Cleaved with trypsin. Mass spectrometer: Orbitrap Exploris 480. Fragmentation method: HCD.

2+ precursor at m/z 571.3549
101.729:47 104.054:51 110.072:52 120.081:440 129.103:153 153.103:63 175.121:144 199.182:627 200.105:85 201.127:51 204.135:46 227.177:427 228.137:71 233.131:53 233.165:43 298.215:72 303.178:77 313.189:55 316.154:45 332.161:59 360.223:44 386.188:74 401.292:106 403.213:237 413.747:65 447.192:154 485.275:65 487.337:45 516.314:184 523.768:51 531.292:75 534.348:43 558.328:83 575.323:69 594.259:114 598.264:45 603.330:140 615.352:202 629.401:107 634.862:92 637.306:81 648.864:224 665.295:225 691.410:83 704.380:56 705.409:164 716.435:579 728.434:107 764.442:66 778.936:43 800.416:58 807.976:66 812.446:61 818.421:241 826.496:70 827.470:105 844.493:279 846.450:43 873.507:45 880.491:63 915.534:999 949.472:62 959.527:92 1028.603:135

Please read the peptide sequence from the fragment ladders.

Precursor m/z 571.3549 at 2+ works out to 1140.695 Da neutral mass.

y-ion series, C-terminus onward, starting at 19.018 (water plus a proton):
y1 175.121: +156.103 = R
y3 401.292: +226.171 = possibly L/I + L/I
y4 516.314: +115.022 = D
y5 629.401: +113.087 = L/I
y6 716.435: +87.034 = S
y7 844.493: +128.058 = Q
y8 915.534: +71.041 = A
y9 1028.603: +113.069 = L/I
The last y ion falls 113.10 short of MH+, which corresponds to L/I

b series, N-terminal end first, starting from the mass of a proton (1.007):
b2 227.177: +226.170 = possibly L/I + L/I
b3 298.215: +71.038 = A

So far the sequence reads LLAQSLD<226.171>R, with masses in place of the unread parts. Leu and Ile weigh the same, so both are written L.

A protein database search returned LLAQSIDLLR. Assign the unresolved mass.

226.171 Da is LL, whose residues add up to 226.168.
Peptide mass: 1140.687 Da (calculated).

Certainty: 99%
Fragment matches: y1 at 175.12 | y3 at 401.29 | y4 at 516.31 | y5 at 629.40 | y6 at 716.44 | y7 at 844.49 | y8 at 915.53 | y9 at 1028.60 | b2 at 227.18 | b3 at 298.22 | y7-H2O at 826.50 | y7-NH3 at 827.47 | y7-H2O++ at 413.75 | a2 at 199.18 | int AQ at 200.11 | int SI at 201.13 | int LAQ at 313.19 | int SID at 316.15
Likely interfering peptide: AGLKDPGRPIGSFIFLGPTGVGK, charge 4, m/z 571.83; its peaks: y2 at 204.14 | b5 at 485.28 | y6 at 558.33 | y7 at 615.35 | y8 at 728.43